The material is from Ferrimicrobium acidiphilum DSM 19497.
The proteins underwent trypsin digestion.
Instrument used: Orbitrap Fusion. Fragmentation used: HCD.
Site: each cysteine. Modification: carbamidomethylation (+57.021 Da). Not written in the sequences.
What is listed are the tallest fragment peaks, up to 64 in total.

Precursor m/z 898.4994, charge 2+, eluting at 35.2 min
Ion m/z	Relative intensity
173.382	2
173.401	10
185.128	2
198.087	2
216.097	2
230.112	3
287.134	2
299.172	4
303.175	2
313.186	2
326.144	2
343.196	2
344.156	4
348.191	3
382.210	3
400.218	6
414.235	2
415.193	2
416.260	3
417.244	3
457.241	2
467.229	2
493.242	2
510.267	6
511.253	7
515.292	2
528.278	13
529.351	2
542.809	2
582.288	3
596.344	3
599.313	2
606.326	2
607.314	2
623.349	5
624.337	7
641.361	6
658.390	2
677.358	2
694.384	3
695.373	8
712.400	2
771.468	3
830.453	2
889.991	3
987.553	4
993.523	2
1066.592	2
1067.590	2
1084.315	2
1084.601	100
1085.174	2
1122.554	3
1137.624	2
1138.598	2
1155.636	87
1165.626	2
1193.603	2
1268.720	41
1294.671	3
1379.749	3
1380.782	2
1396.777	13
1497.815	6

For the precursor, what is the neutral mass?
That works out to 1794.984 Da: (m/z − 1.00728) × 2.

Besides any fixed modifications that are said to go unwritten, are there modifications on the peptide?
No.

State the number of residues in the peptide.
Its length is 16 residues.

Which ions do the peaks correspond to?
{"303.175": "y2 +QR", "416.260": "y3 +L", "529.351": "y4 +L", "658.390": "y5 +E", "771.468": "y6 +L", "987.553": "y8 +SE", "1084.601": "y9 +P", "542.809": "y9^2", "1155.636": "y10 +A", "1268.720": "y11 +I", "1396.777": "y12 +Q", "1497.815": "y13 +T", "185.128": "b2 +LA", "299.172": "b3 +N", "400.218": "b4 +T", "528.278": "b5 +Q", "641.361": "b6 +I", "712.400": "b7 +A", "1138.598": "b11", "1066.592": "y9-H2O", "1137.624": "y10-H2O", "1379.749": "y12-NH3", "382.210": "b4-H2O", "510.267": "b5-H2O", "511.253": "b5-NH3", "623.349": "b6-H2O", "624.337": "b6-NH3", "694.384": "b7-H2O", "695.373": "b7-NH3", "889.991": "prec-NH3^2", "198.087": "int NT-H2O", "216.097": "int NT", "230.112": "int TQ", "287.134": "int ANT", "313.186": "int QIA", "326.144": "int NTQ-H2O", "343.196": "int TQI", "344.156": "int NTQ", "414.235": "int TQIA", "415.193": "int ANTQ", "457.241": "int NTQI", "1067.590": "y9-H2O iso1"}

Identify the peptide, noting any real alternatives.
1. LANTQIAPSELELLQR, confident

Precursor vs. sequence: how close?
The theoretical m/z is 898.4993, which gives an error of +0.2 ppm.